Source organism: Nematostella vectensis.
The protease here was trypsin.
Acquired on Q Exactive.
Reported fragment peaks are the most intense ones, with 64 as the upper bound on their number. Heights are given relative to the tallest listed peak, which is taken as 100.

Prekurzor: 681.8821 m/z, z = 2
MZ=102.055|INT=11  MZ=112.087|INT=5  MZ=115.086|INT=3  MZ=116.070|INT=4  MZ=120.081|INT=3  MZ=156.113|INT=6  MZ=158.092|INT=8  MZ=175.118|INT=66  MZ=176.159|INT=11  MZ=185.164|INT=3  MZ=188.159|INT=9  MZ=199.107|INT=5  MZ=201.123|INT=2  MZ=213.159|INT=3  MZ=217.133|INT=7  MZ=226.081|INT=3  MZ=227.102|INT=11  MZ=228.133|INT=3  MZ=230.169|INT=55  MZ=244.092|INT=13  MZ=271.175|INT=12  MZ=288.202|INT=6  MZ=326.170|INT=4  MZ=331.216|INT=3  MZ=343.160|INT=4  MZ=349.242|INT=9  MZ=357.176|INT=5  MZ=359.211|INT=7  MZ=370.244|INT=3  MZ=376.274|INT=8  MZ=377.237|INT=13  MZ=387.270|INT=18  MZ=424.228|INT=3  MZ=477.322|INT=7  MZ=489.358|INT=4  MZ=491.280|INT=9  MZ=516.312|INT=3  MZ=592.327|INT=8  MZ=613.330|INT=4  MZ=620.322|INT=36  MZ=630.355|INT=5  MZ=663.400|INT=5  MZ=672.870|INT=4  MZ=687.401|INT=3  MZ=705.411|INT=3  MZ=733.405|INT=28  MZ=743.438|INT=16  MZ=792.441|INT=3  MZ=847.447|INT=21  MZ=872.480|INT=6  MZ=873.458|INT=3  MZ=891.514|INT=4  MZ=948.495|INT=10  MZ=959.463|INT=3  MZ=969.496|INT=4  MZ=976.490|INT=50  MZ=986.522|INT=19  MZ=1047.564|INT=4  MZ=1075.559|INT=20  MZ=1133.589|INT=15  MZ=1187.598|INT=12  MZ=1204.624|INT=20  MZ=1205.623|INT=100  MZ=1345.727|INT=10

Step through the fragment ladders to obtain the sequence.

With m/z 681.8821 and charge 2+, the precursor has a neutral mass of 1361.750 Da.

Starting from water plus a proton (19.018), the y series reads from the C-terminus:
y1 175.118: +156.100 = R
y2 288.202: +113.084 = L/I
y3 387.270: +99.068 = V
y4 516.312: +129.042 = E
y5 630.355: +114.043 = N
y6 743.438: +113.083 = L/I
y7 872.480: +129.042 = E
y8 986.522: +114.042 = N
Delta mass, final y ion to intact peptide (MH+): 376.23 = F with the terminal +229.16

Reading from the N-terminal end, the b series starts at a proton (1.007):
b1 377.237: +376.230 = F with the terminal +229.16
b2 491.280: +114.043 = N
b3 620.322: +129.042 = E
b4 733.405: +113.083 = L/I
b5 847.447: +114.042 = N
b6 976.490: +129.043 = E
b7 1075.559: +99.069 = V
Step from the final b ion to the whole peptide (MH+ - H2O): 269.19 = a gap, perhaps L/I + R

matched_peptide = [TMT6plex]-FNEINEVIR; calculated_mass = 1361.751 Da. The masses do not tell L from I, so that choice is not read from the ladders.

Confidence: 0.99
Fragment ions: {"y1": 175.118, "tag ion": 230.169, "b6": 976.490, "b3": 620.322, "b4": 733.405, "b5": 847.447, "b7": 1075.559, "y8": 986.522, "y3": 387.270, "y6": 743.438, "internal NE": 244.092, "b1": 377.237, "y2-NH3": 271.175, "immonium E": 102.055, "a6": 948.495, "a1": 349.242, "b2": 491.280, "y1-NH3": 158.092, "a3": 592.327, "y7": 872.480, "y2": 288.202, "internal NEI": 357.176, "y5": 630.355, "immonium R-NH3": 112.087, "precursor-H2O^2": 672.870, "y5-NH3": 613.330, "a7": 1047.564, "internal NEV": 343.160, "y8-NH3": 969.496, "internal NE-H2O": 226.081, "internal VI-CO": 185.164, "immonium F": 120.081, "y3-NH3": 370.244, "a4": 705.411, "y4": 516.312, "internal IN": 228.133, "internal VI": 213.159, "b6-NH3": 959.463}